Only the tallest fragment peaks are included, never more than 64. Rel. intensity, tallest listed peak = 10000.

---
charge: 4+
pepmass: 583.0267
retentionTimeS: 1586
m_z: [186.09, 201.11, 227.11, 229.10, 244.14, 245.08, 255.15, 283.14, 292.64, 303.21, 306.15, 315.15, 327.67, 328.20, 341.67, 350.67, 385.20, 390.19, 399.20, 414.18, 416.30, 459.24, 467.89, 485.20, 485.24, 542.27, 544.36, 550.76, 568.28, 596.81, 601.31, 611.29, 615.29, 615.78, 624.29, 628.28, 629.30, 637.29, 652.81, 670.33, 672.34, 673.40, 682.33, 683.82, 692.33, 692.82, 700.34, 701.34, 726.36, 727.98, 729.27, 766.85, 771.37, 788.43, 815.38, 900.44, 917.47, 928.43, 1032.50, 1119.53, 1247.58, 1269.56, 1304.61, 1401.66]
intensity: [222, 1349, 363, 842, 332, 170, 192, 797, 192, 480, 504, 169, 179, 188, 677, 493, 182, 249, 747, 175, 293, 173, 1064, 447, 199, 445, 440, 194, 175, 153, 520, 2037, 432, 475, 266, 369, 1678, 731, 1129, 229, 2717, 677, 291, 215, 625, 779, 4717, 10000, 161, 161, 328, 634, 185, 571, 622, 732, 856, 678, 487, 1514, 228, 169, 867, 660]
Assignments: 186.09 int. GQ; 201.11 int. PM-CO; 227.11 b2-NH3; 229.10 int. PM; 244.14 b2; 245.08 int. DE; 283.14 int. PGQ; 303.21 y2; 306.15 b7-H2O 2+; 315.15 b7 2+; 328.20 y5-H2O 2+; 341.67 b8-H2O 2+; 350.67 b8 2+; 390.19 b9-H2O 2+; 399.20 b9 2+; 414.18 int. MPGQ; 416.30 y3; 459.24 y7 2+; 467.89 y12 3+; 485.20 int. PGQSD; 485.24 b5; 542.27 b6; 544.36 y4; 601.31 a7; 611.29 b7-H2O; 615.29 y10-H2O 2+; 615.78 y10-NH3 2+; 624.29 y10 2+; 629.30 b7; 652.81 y11 2+; 672.34 a8; 673.40 y5; 682.33 b8-H2O; 692.33 y12-H2O 2+; 692.82 y12-NH3 2+; 700.34 b8; 701.34 y12 2+; 766.85 y13 2+; 788.43 y6; 815.38 y14 2+; 900.44 y7-NH3; 917.47 y7; 928.43 b10; 1032.50 y8; 1119.53 y9; 1247.58 y10; 1304.61 y11; 1401.66 y12
Likeliest peptide: SRPSGGSAPMPGQSDEDEQIRK
Estimated confidence: confident
Calculated mass: 2328.0764 Da
Mass error: +0.5 ppm
Explained intensity: 92%
Protein: Cell division protein FtsZ (ftsZ, Q8KGD8)
Order not fixed by the main ion series: S1-R2, P3-G5, R21-K22

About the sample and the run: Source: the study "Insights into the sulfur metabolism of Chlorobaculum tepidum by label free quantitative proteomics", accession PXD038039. Taxonomy: Chlorobaculum tepidum TLS. Experimental condition: material: extracellular sulfur globules; time: 40 hours post incubation. Digestion enzyme: trypsin. Frag. method: HCD.